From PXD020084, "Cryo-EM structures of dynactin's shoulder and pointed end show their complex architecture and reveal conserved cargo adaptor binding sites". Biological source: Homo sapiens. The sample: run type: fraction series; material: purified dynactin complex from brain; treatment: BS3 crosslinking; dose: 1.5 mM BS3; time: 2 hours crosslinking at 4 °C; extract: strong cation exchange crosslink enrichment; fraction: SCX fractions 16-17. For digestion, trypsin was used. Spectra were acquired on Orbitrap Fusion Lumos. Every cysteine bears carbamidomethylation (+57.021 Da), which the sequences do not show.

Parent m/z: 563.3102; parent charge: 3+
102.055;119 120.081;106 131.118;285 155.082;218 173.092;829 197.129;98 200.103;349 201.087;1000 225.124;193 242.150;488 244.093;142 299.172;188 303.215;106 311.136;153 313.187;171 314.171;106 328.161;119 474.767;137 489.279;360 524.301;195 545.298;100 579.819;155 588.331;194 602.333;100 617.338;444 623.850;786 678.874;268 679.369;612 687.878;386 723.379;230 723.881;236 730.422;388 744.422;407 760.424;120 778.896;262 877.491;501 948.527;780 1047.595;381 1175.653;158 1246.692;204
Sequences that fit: {"AELQAQVAFLQGERK": "99%"}
Modified residues: none | Elemental formula: C74H122N22O23 | Theoretical neutral mass: 1686.9053 Da | Precursor error: +2.0 ppm | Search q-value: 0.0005 | Taxon: Homo sapiens | Precursor neutral mass: 1686.909 Da
Explained peaks: 102.055 E immonium, 120.081 F immonium, 173.092 a2, 200.103 int QA, 201.087 b2, 242.150 int LQ, 299.172 int AQV, 303.215 y2, 313.187 int LQA, 314.171 b3, 328.161 int QAQ, 474.767 y8²⁺, 489.279 y4, 524.301 y9²⁺, 579.819 y10-NH3²⁺, 588.331 y10²⁺, 617.338 y5, 623.850 y11²⁺, 678.874 y12-H2O²⁺, 679.369 y12-NH3²⁺, 687.878 y12²⁺, 730.422 y6, 744.422 y13²⁺, 877.491 y7, 948.527 y8, 1047.595 y9, 1175.653 y10, 1246.692 y11